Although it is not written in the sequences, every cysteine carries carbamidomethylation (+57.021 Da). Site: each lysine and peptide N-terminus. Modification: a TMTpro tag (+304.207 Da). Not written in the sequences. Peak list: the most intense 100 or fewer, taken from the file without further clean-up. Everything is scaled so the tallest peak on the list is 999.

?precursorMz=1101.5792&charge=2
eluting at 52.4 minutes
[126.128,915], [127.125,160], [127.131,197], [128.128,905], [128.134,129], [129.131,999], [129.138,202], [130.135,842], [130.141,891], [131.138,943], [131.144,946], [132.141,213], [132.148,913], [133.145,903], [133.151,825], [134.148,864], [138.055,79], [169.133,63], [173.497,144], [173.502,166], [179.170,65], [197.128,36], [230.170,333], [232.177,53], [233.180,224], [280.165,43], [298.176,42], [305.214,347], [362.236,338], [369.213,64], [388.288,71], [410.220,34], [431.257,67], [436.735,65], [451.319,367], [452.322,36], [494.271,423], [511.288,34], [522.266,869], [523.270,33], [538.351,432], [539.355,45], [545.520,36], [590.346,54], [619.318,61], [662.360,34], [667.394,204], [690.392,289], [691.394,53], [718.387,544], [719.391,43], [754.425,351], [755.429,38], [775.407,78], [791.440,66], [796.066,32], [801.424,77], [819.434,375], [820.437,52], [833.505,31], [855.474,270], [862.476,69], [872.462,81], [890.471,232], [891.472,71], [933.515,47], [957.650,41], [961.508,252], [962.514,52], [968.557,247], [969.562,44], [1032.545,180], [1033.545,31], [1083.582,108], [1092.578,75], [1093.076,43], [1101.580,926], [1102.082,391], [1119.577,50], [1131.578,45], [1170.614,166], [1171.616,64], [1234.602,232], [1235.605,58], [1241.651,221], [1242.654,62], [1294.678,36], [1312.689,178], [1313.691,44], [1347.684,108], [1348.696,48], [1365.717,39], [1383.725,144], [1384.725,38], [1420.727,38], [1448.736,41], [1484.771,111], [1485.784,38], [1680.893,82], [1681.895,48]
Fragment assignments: 451.319 [y1], 538.351 [y2], 667.394 [y3], 754.425 [y4], 855.474 [y5], 968.557 [y6], 1083.582 [y7], 1170.614 [y8], 1241.651 [y9], 1312.689 [y10], 1383.725 [y11], 1484.771 [y12], 1680.893 [y14], 362.236 [b1], 522.266 [b2], 619.318 [b3], 718.387 [b4], 819.434 [b5], 890.471 [b6], 961.508 [b7], 1032.545 [b8], 1119.577 [b9], 1234.602 [b10], 1347.684 [b11], 1448.736 [b12], 1294.678 [y10-H2O], 1365.717 [y11-H2O], 801.424 [b5-H2O], 872.462 [b6-H2O], 494.271 [a2], 690.392 [a4], 791.440 [a5], 862.476 [a6], 933.515 [a7], 1092.578 [parent-H2O++], 1101.580 [parent++], 169.133 [internal-PV-CO], 197.128 [internal-PV], 280.165 [internal-PVT-H2O], 298.176 [internal-PVT], 369.213 [internal-PVTA], 511.288 [internal-PVTAAA], 305.214 [intact tag], 126.128 [tag reporter], 127.125 [tag reporter], 127.131 [tag reporter], 128.128 [tag reporter], 128.134 [tag reporter], 129.131 [tag reporter], 129.138 [tag reporter], 130.135 [tag reporter], 130.141 [tag reporter], 131.138 [tag reporter], 131.144 [tag reporter], 132.141 [tag reporter], 132.148 [tag reporter], 133.145 [tag reporter], 133.151 [tag reporter], 134.148 [tag reporter], 452.322 [y1 isotope], 523.270 [b2 isotope], 539.355 [y2 isotope], 691.394 [a4 isotope], 719.391 [b4 isotope], 755.429 [y4 isotope], 820.437 [b5 isotope], 891.472 [b6 isotope], 962.514 [b7 isotope], 969.562 [y6 isotope], 1033.545 [b8 isotope], 1093.076 [parent-H2O++ isotope], 1102.082 [parent++ isotope], 1171.616 [y8 isotope], 1235.605 [b10 isotope], 1242.654 [y9 isotope], 1313.691 [y10 isotope], 1348.696 [b11 isotope], 1384.725 [y11 isotope], 1485.784 [y12 isotope], 1681.895 [y14 isotope]
Ranked matches:
  GCPVTAAASDLTSESK (confidence 99%)
Mods: only the fixed ones
Molecular formula: C80[13C]14H158N20[15N]4O33S
Error: -2.6 ppm
Matched intensity: 93%
From protein: Holocytochrome c-type synthase (Hccs, D3ZL85)
Position in protein: 40-55

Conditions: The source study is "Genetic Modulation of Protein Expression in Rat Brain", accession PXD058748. The sample comes from Rattus norvegicus. Recorded for this sample: material: whole brain. Protein digestion was performed with trypsin. Note that the data were acquired on Orbitrap Fusion with HCD fragmentation.